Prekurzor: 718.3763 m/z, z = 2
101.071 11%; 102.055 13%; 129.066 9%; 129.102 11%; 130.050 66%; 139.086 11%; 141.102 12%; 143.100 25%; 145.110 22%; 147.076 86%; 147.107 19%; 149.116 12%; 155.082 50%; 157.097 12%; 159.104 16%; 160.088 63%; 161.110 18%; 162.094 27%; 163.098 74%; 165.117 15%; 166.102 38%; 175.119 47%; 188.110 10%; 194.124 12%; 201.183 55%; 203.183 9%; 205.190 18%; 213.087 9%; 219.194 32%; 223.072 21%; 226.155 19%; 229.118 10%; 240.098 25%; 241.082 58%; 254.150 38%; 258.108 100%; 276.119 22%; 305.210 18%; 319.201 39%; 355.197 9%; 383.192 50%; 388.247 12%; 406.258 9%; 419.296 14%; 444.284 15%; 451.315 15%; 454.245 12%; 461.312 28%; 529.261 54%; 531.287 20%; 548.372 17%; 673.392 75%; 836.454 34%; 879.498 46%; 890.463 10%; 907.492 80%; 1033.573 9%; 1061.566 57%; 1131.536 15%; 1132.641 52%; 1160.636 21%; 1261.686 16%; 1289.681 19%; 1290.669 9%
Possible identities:
  (itraq8)-RPDYAPGVEQ (99%)
Modified residues: an iTRAQ 8-plex tag on the N-terminus
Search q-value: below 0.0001
Observed mass: 1434.738 Da
Marked peaks: 258.108 is y(2)-H2O, 147.076 is y(1), 907.492 is b(5), 673.392 is b(3), 130.050 is y(1)-NH3, 1061.566 is b(7), 529.261 is y(5), 1132.641 is a(8), 383.192 is internal PGVE, 879.498 is a(5), 254.150 is internal PGV, 836.454 is b(4), 461.312 is b(1), 276.119 is y(2), 1160.636 is b(8), 531.287 is b(7)^2, 1289.681 is b(9), 305.210 is intact tag, 1261.686 is a(9), 102.055 is imm E, 454.245 is b(5)^2, 101.071 is imm Q, 890.463 is b(5)-NH3, 1033.573 is a(7), 129.066 is y(1)-H2O

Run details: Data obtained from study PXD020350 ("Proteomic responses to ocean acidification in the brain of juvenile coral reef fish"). The sample comes from Acanthochromis polyacanthus. Conditions of this sample: material: whole brain; time: juvenile, 5 weeks old; extract: protein, tryptic peptides, SCX fractionated; mixed channels: control and elevated CO2 (short-term, long-term, inter-generational) for sensitive and tolerant parental phenotypes. Enzyme used for proteolysis: trypsin. Source instrument: Q Exactive HF.